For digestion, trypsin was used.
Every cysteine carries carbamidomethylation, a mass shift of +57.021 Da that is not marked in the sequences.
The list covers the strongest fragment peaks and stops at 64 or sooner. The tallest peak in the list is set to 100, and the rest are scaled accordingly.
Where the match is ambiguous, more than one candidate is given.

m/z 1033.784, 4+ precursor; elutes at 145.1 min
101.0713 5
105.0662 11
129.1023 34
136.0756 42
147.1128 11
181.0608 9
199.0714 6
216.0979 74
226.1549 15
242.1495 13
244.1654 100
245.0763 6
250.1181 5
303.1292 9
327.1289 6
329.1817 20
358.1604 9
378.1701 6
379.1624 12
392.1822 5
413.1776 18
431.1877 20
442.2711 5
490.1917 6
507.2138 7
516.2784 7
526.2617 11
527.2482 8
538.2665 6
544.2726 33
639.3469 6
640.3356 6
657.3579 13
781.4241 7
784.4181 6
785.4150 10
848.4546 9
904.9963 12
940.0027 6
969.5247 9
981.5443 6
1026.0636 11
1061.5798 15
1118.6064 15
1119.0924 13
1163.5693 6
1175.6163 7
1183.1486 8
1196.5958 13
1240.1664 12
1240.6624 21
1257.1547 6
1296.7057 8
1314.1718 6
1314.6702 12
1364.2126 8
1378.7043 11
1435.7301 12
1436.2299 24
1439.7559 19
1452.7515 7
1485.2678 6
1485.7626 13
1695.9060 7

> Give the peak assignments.
y1 +K at 147.1128; y2 +P at 244.1654; y6 at 781.4241; y8 +SL at 981.5443; y12 at 1439.7559; y15 +GAK at 1695.9060; y15^2+ at 848.4546; y16^2+ +I at 904.9963; y17^2+ +E at 969.5247; y18^2+ +L at 1026.0636; y19^2+ +A at 1061.5798; y22^2+ +DEL at 1240.1664; y23^2+ +L at 1296.7057; y25^2+ +DY at 1435.7301; y26^2+ +V at 1485.2678; b2 +SQ at 216.0979; b3 +S at 303.1292; b4 +Q at 431.1877; b5 +I at 544.2726; b6 +L at 657.3579; b7 +Q at 785.4150; b10 +TNY at 1163.5693; y1-H2O at 129.1023; y2-H2O at 226.1549; b2-NH3 at 199.0714; b4-H2O at 413.1776; b5-H2O at 526.2617; b5-NH3 at 527.2482; b6-H2O at 639.3469; b6-NH3 at 640.3356; a5 at 516.2784; internal-QI at 242.1495; internal-DE at 245.0763; internal-SQI at 329.1817; internal-LDE at 358.1604; internal-TNY at 379.1624; internal-DYL at 392.1822; internal-FFKD at 538.2665; immonium Q at 101.0713; immonium Y at 136.0756; y22^2+ iso1 at 1240.6624; y25^2+ iso1 at 1436.2299; y26^2+ iso1 at 1485.7626

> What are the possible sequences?
SQSQILQTNYVDYLDELALEIGAKPDFVSLFFKDPK
Probability: 99%

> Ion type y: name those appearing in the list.
y1, y2, y6, y8, y12, y15, y16, y17, y18, y19, y22, y23, y25 and y26.

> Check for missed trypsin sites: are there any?
1 skipped, after K33.